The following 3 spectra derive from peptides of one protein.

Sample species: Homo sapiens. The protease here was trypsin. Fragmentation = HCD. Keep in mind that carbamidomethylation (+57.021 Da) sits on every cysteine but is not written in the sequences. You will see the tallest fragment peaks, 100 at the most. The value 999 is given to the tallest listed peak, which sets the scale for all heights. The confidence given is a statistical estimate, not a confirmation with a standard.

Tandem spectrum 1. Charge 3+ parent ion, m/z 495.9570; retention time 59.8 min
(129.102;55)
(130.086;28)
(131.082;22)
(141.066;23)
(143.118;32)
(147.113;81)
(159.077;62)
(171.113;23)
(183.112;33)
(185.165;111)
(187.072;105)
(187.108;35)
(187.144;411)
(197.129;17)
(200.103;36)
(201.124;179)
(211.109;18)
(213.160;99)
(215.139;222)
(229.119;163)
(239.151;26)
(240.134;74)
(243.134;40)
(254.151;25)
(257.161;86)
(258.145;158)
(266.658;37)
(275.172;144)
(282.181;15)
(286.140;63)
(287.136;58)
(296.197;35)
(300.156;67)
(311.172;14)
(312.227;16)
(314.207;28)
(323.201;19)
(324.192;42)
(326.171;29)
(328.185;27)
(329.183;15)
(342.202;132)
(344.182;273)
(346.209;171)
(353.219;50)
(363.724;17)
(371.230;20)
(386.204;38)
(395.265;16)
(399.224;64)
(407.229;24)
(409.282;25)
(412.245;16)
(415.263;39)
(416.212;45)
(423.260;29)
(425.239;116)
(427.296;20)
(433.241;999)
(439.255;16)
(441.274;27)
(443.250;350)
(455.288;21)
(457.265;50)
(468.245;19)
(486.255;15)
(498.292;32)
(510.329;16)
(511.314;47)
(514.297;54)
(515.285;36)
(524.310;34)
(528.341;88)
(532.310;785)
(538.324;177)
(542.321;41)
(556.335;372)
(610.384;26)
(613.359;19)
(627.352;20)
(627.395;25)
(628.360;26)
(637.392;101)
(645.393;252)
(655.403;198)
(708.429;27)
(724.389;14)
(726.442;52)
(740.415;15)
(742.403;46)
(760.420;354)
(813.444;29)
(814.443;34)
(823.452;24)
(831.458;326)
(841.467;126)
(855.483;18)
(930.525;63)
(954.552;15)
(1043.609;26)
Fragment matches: 147.113 y1, 275.172 y2, 346.209 y3, 433.241 y4, 532.310 y5, 266.658 y5^2+, 645.393 y6, 323.201 y6^2+, 760.420 y7, 831.458 y8, 930.525 y9, 1043.609 y10, 215.139 b2, 344.182 b3, 443.250 b4, 556.335 b5, 655.403 b6, 726.442 b7, 841.467 b8, 954.552 b9, 129.102 y1-H2O, 130.086 y1-NH3, 257.161 y2-H2O, 258.145 y2-NH3, 329.183 y3-NH3, 416.212 y4-NH3, 514.297 y5-H2O, 515.285 y5-NH3, 628.360 y6-NH3, 742.403 y7-H2O, 813.444 y8-H2O, 407.229 y8-H2O^2+, 197.129 b2-H2O, 326.171 b3-H2O, 425.239 b4-H2O, 538.324 b5-H2O, 637.392 b6-H2O, 708.429 b7-H2O, 823.452 b8-H2O, 187.144 a2, 528.341 a5, 131.082 internal SA-CO, 141.066 internal SA-H2O, 143.118 internal VA-CO, 159.077 internal SA, 171.113 internal VA, 185.165 internal VL-CO, 187.072 internal AD, 187.108 internal VS, 200.103 internal AQ, 201.124 internal EV-CO, 211.109 internal EV-H2O, 213.160 internal VL, 229.119 internal EV, 243.134 internal LE, 286.140 internal VAD, 287.136 internal SAQ, 300.156 internal ADL, 312.227 internal VLV, 324.192 internal LEV-H2O, 328.185 internal DLV, 342.202 internal LEV, 371.230 internal LVSA, 386.204 internal VSAQ, 399.224 internal LVAD, 441.274 internal EVLV, 455.288 internal LEVL
Best candidate: TLEVLVADLVSAQK
Conf.: 99%
Lower-ranked matches: -

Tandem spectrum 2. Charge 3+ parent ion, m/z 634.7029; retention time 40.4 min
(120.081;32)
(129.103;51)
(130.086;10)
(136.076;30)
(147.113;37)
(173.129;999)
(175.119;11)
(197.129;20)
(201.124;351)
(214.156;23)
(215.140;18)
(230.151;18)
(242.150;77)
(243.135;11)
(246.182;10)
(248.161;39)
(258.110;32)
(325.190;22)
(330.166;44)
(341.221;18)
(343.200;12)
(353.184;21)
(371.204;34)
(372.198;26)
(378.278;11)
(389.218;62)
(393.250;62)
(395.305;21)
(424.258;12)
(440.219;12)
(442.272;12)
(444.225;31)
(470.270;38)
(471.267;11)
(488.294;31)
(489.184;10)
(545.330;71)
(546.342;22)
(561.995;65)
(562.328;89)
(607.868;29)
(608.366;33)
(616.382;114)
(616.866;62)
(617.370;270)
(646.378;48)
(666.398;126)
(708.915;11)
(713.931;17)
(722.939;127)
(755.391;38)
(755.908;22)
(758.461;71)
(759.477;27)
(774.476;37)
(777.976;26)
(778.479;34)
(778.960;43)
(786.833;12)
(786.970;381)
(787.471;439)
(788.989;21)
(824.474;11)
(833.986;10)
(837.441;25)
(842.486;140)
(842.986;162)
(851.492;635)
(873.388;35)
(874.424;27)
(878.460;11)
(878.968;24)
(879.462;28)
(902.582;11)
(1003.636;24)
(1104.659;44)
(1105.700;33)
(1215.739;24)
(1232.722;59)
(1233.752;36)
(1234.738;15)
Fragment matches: 147.113 y1, 248.161 y2, 545.330 y5, 646.378 y6, 774.476 y7, 1104.659 y10, 1232.722 y11, 616.866 y11^2+, 666.398 y12^2+, 722.939 y13^2+, 758.461 y14^2+, 786.970 y15^2+, 851.492 y16^2+, 201.124 b2, 330.166 b3, 129.103 y1-H2O, 130.086 y1-NH3, 230.151 y2-H2O, 713.931 y13-H2O^2+, 842.486 y16-H2O^2+, 842.986 y16-NH3^2+, 440.219 b5-H2O, 173.129 a2, 197.129 internal LT-H2O, 215.140 internal LT, 242.150 internal GAL, 243.135 internal LE, 258.110 internal EGA, 341.221 internal LVQ, 787.471 y15^2+ isotope
Best candidate: SLEGALVQTTKKTPSLTK
Conf.: 99%
Lower-ranked matches: -

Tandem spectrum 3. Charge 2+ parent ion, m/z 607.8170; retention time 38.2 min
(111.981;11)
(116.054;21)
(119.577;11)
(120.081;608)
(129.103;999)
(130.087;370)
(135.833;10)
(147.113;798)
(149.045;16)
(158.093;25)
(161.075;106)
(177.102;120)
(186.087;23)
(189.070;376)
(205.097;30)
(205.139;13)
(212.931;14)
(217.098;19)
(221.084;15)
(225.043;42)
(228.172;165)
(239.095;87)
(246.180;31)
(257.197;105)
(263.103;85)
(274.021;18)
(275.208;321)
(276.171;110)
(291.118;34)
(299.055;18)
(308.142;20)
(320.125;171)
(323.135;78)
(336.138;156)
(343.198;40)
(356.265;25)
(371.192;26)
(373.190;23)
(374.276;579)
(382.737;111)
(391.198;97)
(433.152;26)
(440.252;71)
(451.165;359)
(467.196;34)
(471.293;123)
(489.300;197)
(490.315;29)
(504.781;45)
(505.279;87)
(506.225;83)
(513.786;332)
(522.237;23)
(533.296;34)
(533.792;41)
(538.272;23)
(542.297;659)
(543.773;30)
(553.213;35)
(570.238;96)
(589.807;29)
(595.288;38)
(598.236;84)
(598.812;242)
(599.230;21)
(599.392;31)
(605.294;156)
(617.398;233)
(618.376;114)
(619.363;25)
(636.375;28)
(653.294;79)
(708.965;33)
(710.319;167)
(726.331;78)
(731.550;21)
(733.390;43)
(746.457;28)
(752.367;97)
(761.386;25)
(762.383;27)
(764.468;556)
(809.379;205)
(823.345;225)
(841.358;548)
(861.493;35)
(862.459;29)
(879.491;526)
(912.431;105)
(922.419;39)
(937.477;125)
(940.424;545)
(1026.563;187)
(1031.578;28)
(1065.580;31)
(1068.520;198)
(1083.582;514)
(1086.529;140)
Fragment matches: 147.113 y1, 275.208 y2, 374.276 y3, 489.300 y4, 617.398 y5, 764.468 y6, 382.737 y6^2+, 879.491 y7, 440.252 y7^2+, 1026.563 y8, 513.786 y8^2+, 1083.582 y9, 542.297 y9^2+, 189.070 b2, 336.138 b3, 451.165 b4, 598.236 b5, 726.331 b6, 841.358 b7, 940.424 b8, 1068.520 b9, 129.103 y1-H2O, 130.087 y1-NH3, 257.197 y2-H2O, 356.265 y3-H2O, 471.293 y4-H2O, 599.392 y5-H2O, 746.457 y6-H2O, 504.781 y8-H2O^2+, 1065.580 y9-H2O, 433.152 b4-H2O, 823.345 b7-H2O, 922.419 b8-H2O, 161.075 a2, 308.142 a3, 570.238 a5, 912.431 a8, 598.812 prec-H2O^2+, 177.102 internal GF-CO, 205.097 internal GF, 228.172 internal VK, 263.103 internal FD, 276.171 internal FK, 320.125 internal GFD, 343.198 internal KDV, 391.198 internal DFK, 467.196 internal GFDF, 506.225 internal DFKD, 120.081 immonium F
Best candidate: MGFDFKDVKK
Conf.: 99%
Lower-ranked matches: -

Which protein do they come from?
Baculoviral IAP repeat-containing protein 8 (BIRC8, Q96P09).

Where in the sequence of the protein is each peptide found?
SLEGALVQTTKKTPSLTK (86-103), MGFDFKDVKK (121-130), TLEVLVADLVSAQK (145-158).

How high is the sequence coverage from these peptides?
A total of 42 of 236 residues (18%).